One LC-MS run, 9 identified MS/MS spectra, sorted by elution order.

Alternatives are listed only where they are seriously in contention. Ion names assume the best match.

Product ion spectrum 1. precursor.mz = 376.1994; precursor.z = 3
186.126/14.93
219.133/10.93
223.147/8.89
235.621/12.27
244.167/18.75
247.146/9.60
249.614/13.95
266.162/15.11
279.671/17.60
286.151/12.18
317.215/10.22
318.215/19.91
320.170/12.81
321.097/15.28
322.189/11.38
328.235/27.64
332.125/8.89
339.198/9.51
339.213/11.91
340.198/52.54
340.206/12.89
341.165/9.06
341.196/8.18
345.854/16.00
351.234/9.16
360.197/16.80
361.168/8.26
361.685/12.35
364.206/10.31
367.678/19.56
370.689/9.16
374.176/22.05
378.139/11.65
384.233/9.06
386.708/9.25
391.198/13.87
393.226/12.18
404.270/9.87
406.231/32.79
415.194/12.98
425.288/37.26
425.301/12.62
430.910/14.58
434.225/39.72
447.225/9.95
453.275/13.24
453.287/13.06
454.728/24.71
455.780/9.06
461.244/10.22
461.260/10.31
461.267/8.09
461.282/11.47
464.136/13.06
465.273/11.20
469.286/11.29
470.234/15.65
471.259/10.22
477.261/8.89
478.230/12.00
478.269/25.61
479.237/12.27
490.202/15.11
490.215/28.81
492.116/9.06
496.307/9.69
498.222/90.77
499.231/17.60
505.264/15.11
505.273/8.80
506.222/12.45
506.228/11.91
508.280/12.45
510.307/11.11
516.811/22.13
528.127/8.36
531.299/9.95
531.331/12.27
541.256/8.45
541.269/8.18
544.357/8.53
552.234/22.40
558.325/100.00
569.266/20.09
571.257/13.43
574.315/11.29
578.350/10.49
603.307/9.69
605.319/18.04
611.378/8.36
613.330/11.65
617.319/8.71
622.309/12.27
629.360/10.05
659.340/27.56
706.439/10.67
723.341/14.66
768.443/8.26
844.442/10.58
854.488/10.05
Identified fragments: 219.133 = y(2), 461.267 = y(5), 558.325 = y(6), 279.671 = y(6)(2+), 629.360 = y(7), 361.168 = b(3), 498.222 = b(4), 249.614 = b(4)(2+), 569.266 = b(5), 723.341 = b(7), 454.728 = b(9)(2+), 434.225 = b(4)-64, 505.264 = b(5)-64, 552.234 = b(5)-17, 659.340 = b(7)-64, 340.198 = internal-PGKG
Candidates, best first:
* GRM[Oxidation]HAPGKGLS, probability 0.99
Monoisotopic mass: 1125.5713 Da | Source protein: Small ribosomal subunit protein uS15 (Rps13, P62301) | Position in protein: 2-12 | Measured neutral mass: 1125.576 Da

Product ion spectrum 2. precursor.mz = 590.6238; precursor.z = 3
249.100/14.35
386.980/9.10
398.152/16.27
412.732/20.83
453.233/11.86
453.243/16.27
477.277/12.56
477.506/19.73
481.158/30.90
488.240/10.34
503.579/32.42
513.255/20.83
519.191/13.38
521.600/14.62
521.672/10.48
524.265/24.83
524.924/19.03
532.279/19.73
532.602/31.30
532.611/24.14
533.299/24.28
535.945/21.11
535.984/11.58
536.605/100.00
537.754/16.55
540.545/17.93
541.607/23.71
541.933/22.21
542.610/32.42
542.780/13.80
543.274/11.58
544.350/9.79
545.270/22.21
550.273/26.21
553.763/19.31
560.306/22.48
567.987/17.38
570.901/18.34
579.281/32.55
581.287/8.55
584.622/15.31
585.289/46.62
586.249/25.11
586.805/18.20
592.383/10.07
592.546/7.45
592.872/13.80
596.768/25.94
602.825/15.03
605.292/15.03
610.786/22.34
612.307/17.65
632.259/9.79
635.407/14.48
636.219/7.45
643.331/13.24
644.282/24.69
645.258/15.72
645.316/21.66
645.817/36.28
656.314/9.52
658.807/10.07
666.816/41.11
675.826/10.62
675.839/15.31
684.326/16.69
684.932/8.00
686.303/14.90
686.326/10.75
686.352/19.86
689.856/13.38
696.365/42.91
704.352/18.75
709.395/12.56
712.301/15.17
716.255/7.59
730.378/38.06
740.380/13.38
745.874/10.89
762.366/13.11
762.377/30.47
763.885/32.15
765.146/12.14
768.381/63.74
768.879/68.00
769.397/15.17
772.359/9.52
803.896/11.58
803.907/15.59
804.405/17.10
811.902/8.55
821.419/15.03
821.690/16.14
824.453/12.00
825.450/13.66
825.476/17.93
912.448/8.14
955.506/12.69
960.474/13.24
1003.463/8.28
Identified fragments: 533.299 = y(5), 696.365 = y(6), 824.453 = y(7), 412.732 = y(7)(2+), 542.780 = y(9)(2+), 675.826 = y(11)(2+), 768.381 = y(13)(2+), 803.896 = y(14)(2+), 686.326 = b(6), 537.754 = b(9)(2+), 762.366 = b(13)(2+), 811.902 = b(14)(2+), 666.816 = y(11)-18(2+), 584.622 = p-18(3+), 768.879 = y(13)(2+) 13C, 804.405 = y(14)(2+) 13C
Candidates, best first:
* YAGKEHMEKYGTKVE, probability 0.99
Monoisotopic mass: 1768.8454 Da | Source protein: Sterol carrier protein 2 (Scp2, P32020) | Position in protein: 165-179 | Measured neutral mass: 1768.850 Da

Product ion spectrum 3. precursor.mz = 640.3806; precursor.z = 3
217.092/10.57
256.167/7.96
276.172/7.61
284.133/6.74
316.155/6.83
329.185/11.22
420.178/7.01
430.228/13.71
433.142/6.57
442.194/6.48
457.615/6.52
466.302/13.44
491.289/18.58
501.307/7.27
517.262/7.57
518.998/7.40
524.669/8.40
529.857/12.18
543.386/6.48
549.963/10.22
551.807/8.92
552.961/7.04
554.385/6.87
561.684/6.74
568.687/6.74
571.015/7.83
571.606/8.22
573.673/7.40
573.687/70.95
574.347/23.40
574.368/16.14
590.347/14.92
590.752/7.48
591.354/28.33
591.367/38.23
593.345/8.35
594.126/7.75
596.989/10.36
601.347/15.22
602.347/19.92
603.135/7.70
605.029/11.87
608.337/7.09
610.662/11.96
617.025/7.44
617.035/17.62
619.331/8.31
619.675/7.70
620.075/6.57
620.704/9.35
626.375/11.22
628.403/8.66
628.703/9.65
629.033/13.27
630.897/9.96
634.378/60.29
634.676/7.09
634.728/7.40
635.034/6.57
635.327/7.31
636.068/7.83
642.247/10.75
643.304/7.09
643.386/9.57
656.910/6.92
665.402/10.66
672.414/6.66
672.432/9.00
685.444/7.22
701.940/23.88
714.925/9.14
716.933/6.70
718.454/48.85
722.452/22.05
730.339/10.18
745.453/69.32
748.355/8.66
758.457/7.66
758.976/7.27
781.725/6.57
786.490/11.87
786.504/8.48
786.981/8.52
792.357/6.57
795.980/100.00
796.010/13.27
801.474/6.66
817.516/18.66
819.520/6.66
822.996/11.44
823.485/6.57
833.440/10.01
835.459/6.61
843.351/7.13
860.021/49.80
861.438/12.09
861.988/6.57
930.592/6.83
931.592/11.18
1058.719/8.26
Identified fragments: 491.289 = y(4), 590.347 = y(5), 718.454 = y(6), 817.516 = y(7), 930.592 = y(8), 1058.719 = y(9), 529.857 = y(9)(2+), 701.940 = y(13)(2+), 745.453 = y(14)(2+), 795.980 = y(15)(2+), 860.021 = y(16)(2+), 573.687 = y(16)(3+), 329.185 = b(3), 430.228 = b(4), 517.262 = b(5), 748.355 = b(8), 861.438 = b(9), 551.807 = b(11)(2+), 601.347 = b(12)(2+), 665.402 = b(13)(2+), 714.925 = b(14)(2+), 758.457 = b(15)(2+), 786.981 = y(15)-18(2+), 643.304 = b(7)-18, 730.339 = b(8)-18, 833.440 = a(9), 634.378 = p-18(3+)
Candidates, best first:
* AEKTSGSSIKIVKVSKKE, probability 0.99
Monoisotopic mass: 1918.1099 Da | Source protein: ATP synthase F(1) complex subunit epsilon, mitochondrial (Atp5f1e, P56382) | Position in protein: 35-52 | Measured neutral mass: 1918.120 Da

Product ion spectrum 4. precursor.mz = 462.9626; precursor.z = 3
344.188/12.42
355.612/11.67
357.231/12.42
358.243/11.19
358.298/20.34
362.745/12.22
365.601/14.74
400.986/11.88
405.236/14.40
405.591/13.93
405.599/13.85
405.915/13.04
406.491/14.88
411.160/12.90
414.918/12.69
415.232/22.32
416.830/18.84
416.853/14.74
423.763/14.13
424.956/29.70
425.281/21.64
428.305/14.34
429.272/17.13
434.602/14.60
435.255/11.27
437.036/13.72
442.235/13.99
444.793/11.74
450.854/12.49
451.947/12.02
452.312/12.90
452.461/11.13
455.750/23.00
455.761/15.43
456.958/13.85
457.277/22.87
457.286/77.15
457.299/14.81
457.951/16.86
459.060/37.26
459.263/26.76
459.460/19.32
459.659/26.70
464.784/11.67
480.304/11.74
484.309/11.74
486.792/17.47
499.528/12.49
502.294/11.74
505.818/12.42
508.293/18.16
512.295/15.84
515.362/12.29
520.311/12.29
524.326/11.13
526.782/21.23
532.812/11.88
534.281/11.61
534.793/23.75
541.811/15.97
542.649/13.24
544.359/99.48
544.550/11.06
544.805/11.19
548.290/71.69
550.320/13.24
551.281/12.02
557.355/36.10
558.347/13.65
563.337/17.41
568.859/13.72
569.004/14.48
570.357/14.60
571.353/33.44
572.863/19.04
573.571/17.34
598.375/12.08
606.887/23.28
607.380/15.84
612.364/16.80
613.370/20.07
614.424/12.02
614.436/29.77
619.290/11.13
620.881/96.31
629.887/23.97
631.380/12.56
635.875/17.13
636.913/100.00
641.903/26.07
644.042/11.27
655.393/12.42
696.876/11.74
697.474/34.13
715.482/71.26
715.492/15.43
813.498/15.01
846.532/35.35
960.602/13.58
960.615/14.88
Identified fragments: 515.362 = y(4), 614.436 = y(5), 715.482 = y(6), 358.243 = y(6)(2+), 846.532 = y(7), 423.763 = y(7)(2+), 480.304 = y(8)(2+), 544.359 = y(9)(2+), 636.913 = y(11)(2+), 571.353 = b(10)(2+), 620.881 = b(11)(2+), 697.474 = y(6)-18, 524.326 = b(5)-17, 612.364 = b(11)-17(2+), 456.958 = p-18(3+), 457.286 = p-17(3+)
Candidates, best first:
* NGKKLMTVRIVK, probability 0.99
Monoisotopic mass: 1385.8541 Da | Source protein: Small ribosomal subunit protein uS7 (Rps5, P97461) | Position in protein: 83-94 | Measured neutral mass: 1385.866 Da

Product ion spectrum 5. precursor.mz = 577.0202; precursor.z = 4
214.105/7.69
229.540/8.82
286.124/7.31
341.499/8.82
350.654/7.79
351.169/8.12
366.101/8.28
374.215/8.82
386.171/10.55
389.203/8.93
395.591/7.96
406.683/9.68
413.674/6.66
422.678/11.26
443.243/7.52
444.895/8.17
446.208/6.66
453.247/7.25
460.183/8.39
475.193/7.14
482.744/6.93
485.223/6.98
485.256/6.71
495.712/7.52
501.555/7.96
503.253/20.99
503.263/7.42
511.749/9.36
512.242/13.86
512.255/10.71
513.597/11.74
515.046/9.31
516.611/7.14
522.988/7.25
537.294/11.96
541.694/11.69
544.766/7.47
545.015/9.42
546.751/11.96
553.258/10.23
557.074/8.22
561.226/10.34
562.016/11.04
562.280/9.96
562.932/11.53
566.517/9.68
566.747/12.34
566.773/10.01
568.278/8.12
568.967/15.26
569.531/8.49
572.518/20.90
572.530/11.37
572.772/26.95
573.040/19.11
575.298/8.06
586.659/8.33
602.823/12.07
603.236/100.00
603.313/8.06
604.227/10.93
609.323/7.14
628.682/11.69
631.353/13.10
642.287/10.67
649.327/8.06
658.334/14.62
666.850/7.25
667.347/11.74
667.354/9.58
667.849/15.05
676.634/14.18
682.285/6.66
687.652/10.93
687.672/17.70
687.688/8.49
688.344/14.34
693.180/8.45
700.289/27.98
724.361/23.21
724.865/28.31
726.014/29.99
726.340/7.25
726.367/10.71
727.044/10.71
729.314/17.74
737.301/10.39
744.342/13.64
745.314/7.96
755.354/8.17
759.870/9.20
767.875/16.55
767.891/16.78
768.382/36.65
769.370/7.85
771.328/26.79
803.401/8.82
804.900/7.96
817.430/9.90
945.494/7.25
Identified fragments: 374.215 = y(3), 503.253 = y(4), 631.353 = y(5), 817.430 = y(6), 945.494 = y(7), 537.294 = y(8)(2+), 602.823 = y(9)(2+), 666.850 = y(10)(2+), 444.895 = y(10)(3+), 724.361 = y(11)(2+), 767.875 = y(12)(2+), 512.255 = y(12)(3+), 803.401 = y(13)(2+), 568.278 = y(14)(3+), 687.672 = y(17)(3+), 726.014 = y(18)(3+), 603.236 = b(5), 700.289 = b(6), 350.654 = b(6)(2+), 771.328 = b(7), 386.171 = b(7)(2+), 485.256 = y(4)-18, 658.334 = y(10)-17(2+), 682.285 = b(6)-18, 572.518 = p-18(4+), 572.772 = p-17(4+), 443.243 = internal-KQW, 667.347 = y(10)(2+) 13C, 667.354 = y(10)(2+) 13C, 667.849 = y(10)(2+) 13C2, 724.865 = y(11)(2+) 13C
Candidates, best first:
* [Acetyl]-SDSRDPASDQMKQWKEQRA, probability 0.99
Monoisotopic mass: 2304.0553 Da | Source protein: Catalase (Cat, P24270) | Position in protein: 2-20 | Measured neutral mass: 2304.052 Da

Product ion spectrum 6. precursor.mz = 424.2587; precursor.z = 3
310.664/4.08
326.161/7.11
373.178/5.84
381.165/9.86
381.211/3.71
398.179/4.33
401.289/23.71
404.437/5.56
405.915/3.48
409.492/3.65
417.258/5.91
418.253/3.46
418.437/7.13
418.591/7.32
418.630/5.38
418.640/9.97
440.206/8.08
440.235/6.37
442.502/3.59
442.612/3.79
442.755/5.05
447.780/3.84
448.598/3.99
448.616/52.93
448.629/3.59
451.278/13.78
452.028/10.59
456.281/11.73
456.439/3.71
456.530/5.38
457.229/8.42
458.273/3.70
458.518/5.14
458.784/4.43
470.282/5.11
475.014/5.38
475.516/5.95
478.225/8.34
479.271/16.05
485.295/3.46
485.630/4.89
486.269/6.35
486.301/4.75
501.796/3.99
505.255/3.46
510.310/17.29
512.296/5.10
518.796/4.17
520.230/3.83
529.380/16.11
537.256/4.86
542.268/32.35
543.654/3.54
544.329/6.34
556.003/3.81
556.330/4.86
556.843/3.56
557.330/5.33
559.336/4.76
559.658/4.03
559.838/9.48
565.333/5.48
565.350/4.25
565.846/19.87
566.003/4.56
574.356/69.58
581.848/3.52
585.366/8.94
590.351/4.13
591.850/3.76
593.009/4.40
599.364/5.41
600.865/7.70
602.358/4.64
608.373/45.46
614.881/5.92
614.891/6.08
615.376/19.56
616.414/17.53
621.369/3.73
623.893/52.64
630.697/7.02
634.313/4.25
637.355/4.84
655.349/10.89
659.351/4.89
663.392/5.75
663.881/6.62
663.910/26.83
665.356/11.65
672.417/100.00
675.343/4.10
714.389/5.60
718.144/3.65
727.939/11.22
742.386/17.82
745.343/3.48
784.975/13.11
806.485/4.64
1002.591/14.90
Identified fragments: 401.289 = y(3), 529.380 = y(4), 616.414 = y(5), 542.268 = b(5), 655.349 = b(6), 742.386 = b(7), 556.330 = y(9)-17(2+), 591.850 = y(10)-17(2+), 714.389 = a(7), 418.253 = p-18(3+)
Candidates, best first:
* AARQDLSKILR, probability 0.90
Monoisotopic mass: 1269.7517 Da | Source protein: Protein FAM98A (Fam98a, Q3TJZ6) | Position in protein: 270-280 | Measured neutral mass: 1269.754 Da

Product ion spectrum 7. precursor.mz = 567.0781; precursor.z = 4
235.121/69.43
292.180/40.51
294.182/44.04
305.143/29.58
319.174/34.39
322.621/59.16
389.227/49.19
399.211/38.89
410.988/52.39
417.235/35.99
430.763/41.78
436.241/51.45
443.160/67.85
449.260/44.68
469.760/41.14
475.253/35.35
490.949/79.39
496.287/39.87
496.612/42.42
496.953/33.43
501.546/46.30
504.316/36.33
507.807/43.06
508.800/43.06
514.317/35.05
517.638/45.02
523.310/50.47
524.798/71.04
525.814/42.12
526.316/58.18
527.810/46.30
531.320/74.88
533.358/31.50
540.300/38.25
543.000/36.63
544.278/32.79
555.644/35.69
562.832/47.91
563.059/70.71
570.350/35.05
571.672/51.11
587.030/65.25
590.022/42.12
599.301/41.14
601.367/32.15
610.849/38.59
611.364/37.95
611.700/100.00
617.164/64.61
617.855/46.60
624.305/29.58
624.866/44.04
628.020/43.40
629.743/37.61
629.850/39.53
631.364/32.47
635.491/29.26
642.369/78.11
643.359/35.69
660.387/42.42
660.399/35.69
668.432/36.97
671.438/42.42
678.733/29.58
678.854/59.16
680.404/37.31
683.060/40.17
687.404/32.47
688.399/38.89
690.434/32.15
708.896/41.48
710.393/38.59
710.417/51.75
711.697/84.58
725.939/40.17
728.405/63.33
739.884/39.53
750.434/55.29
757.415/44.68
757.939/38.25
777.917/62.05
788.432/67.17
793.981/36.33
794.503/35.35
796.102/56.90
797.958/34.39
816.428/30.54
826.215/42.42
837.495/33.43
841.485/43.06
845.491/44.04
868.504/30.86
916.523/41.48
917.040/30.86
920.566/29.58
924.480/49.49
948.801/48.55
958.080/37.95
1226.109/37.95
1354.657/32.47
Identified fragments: 680.404 = y(6), 235.121 = b(2), 728.405 = b(7), 496.287 = b(14)(3+), 683.060 = b(19)(3+), 642.369 = y(12)-18(2+), 417.235 = b(4)-18, 710.393 = b(7)-18, 841.485 = b(16)-17(2+), 562.832 = p-17(4+)
Candidates, best first:
* HPSLPPVVHTVHGKVLGKYVT, probability 0.85
Monoisotopic mass: 2264.2794 Da | Source protein: Liver carboxylesterase 1 (Ces1, Q8VCC2) | Position in protein: 19-39 | Measured neutral mass: 2264.283 Da

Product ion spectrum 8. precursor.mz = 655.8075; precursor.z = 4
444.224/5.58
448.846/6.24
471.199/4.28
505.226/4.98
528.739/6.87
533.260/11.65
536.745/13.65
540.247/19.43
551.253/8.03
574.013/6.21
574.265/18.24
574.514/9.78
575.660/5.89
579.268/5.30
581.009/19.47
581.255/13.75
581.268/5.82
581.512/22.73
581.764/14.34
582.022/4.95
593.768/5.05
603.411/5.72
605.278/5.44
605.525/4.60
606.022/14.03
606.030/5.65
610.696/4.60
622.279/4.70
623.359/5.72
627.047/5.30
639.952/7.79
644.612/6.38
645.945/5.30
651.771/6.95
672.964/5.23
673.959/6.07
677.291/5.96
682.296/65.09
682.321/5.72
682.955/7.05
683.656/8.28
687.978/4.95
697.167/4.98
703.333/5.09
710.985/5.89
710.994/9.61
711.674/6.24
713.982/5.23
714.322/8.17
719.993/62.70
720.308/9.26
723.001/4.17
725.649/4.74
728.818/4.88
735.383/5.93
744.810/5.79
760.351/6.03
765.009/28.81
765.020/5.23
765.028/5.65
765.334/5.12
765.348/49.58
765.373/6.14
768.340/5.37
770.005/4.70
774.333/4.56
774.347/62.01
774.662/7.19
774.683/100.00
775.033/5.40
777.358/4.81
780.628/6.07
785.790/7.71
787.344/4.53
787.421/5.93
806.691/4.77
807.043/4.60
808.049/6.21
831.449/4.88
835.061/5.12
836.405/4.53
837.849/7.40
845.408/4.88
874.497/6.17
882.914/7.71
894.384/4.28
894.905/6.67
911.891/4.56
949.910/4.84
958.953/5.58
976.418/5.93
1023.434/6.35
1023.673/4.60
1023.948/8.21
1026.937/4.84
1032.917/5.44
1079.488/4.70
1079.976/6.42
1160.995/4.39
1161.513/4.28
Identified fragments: 836.405 = y(21)(3+), 777.358 = b(6), 536.745 = b(9)(2+), 593.768 = b(10)(2+), 622.279 = b(11)(2+), 682.296 = b(17)(3+), 1079.488 = b(18)(2+), 719.993 = b(18)(3+), 1160.995 = b(19)(2+), 774.347 = b(19)(3+), 806.691 = b(20)(3+), 1023.948 = y(18)-17(2+), 540.247 = b(4)-17, 949.910 = b(16)-17(2+), 444.224 = internal-KEW, 774.683 = b(19)(3+) 13C
Candidates, best first:
* [Acetyl]-AKEWGYASHNGPDHWHELYPIA, probability 0.90
Monoisotopic mass: 2619.1931 Da | Source protein: Carbonic anhydrase 3 (Ca3, P16015) | Position in protein: 2-23 | Measured neutral mass: 2619.201 Da

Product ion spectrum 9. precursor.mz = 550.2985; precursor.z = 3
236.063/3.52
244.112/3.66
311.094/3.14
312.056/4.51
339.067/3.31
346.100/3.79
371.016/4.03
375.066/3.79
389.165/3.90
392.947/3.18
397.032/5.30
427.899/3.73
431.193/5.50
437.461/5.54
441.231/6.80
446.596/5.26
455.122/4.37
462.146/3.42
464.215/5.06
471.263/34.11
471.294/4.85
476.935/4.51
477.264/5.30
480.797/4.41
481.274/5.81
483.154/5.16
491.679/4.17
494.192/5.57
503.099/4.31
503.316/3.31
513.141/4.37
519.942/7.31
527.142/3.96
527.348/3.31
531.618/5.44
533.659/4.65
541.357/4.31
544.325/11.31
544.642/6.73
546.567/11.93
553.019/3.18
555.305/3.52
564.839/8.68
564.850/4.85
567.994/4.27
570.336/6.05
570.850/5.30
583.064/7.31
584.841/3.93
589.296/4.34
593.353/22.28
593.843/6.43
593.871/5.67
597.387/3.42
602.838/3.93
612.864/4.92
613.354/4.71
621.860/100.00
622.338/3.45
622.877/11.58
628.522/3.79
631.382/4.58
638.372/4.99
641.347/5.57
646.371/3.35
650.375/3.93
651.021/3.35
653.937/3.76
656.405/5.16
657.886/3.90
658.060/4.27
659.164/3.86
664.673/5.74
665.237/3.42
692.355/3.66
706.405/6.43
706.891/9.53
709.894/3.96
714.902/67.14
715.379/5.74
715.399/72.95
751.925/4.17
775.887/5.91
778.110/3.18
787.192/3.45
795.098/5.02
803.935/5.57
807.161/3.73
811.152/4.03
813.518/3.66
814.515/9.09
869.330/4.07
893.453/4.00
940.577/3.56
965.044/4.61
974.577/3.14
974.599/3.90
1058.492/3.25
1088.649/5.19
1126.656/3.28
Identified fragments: 544.325 = y(4), 813.518 = y(6), 480.797 = y(7)(2+), 564.839 = y(9)(2+), 593.353 = y(10)(2+), 621.860 = y(11)(2+), 714.902 = y(12)(2+), 476.935 = y(12)(3+), 584.841 = y(10)-17(2+), 613.354 = y(11)-17(2+), 389.165 = b(3)-18, 715.399 = y(12)(2+) 13C
Candidates, best first:
* GYWGGPAFLRKLFH, probability 0.99
Monoisotopic mass: 1647.8674 Da | Source protein: Sulfide:quinone oxidoreductase, mitochondrial (Sqor, Q9R112) | Position in protein: 433-446 | Measured neutral mass: 1647.874 Da

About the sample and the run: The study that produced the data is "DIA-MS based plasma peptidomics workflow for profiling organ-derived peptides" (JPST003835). Organism of origin: Mus musculus. Experimental condition: material: liver; extract: endogenous peptide extract. The peptides were measured without protease digestion. Acquisition was done on timsTOF HT.